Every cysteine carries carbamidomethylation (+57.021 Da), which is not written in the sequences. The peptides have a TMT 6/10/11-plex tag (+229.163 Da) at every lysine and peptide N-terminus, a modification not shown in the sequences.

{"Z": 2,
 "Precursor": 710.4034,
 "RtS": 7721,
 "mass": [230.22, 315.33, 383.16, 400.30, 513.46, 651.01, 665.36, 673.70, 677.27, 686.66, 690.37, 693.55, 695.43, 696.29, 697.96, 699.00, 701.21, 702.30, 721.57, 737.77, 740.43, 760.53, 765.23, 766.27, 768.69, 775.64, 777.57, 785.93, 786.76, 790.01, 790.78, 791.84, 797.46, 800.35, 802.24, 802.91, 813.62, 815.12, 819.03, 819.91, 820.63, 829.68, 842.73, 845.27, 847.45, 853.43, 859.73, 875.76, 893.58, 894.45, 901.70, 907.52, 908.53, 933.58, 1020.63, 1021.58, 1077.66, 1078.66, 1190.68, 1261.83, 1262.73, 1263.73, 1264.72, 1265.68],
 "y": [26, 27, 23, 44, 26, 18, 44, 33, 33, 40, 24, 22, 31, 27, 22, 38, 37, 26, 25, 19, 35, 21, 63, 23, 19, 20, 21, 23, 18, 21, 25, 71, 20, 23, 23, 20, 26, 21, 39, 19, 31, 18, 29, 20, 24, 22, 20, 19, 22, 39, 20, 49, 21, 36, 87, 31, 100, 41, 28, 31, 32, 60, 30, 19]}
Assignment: IGIFCISPQR
Chance of being right: 0.99
Modified residues: only the fixed ones; Mass error: +1.1 ppm; Explained intensity: 28%; Bonds covered: 6 of 9; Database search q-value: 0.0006; Organism: Homo sapiens; Observed mass: 1418.792 Da; Residues the ladder does not order: S7-R10
Interpreted peaks:
a1 315.33
y3 or b2 400.30
b3 513.46
prec-H2O++ 701.21
y6 760.53
b5 820.63
y7 907.52
y7 isotope 908.53
b6 933.58
y8 1020.63
y8 isotope 1021.58
y9 1077.66
y9 isotope 1078.66

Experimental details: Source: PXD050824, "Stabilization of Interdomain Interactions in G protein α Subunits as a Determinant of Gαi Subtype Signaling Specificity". Organism: Homo sapiens. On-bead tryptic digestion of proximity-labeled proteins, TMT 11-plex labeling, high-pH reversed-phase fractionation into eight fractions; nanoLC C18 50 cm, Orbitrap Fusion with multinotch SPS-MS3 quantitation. Proteins were digested with trypsin. These are CID spectra acquired on Orbitrap Fusion. Low-resolution MS/MS; allow 0.5 m/z on fragment masses.